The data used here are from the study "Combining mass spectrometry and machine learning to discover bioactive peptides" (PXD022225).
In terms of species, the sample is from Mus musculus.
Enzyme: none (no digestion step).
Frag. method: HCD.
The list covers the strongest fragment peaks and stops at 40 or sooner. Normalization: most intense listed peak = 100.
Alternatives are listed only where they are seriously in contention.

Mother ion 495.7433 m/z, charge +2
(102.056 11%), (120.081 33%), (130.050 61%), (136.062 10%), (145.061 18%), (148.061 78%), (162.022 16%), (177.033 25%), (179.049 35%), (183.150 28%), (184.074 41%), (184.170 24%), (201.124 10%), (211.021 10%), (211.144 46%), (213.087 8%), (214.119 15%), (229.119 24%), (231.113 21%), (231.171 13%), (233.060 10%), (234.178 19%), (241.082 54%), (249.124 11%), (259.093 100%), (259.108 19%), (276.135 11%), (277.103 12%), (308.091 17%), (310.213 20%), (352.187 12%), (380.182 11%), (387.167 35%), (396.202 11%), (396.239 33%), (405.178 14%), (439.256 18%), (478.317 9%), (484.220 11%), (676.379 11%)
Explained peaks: 259.093 [y2-18]; 148.061 [y1]; 130.050 [y1-18]; 387.167 [b3-18]; 120.081 [imm F]; 310.213 [internal PLV]; 259.108 [b2-18]; 439.256 [internal PLVE]; 405.178 [b3]; 277.103 [y2]; 484.220 [b4-18]; 249.124 [a2]; 102.056 [a1]
Candidates, best first:
#1 EFQPLVEE | 0.90
Monoisotopic mass: 989.4706 Da; Error: +1.5 ppm; Matched intensity: 44%; Backbone bonds with an ion: 3 of 7; Source protein: Albumin (Alb, P07724); Species: Mus musculus; Precursor neutral mass: 989.472 Da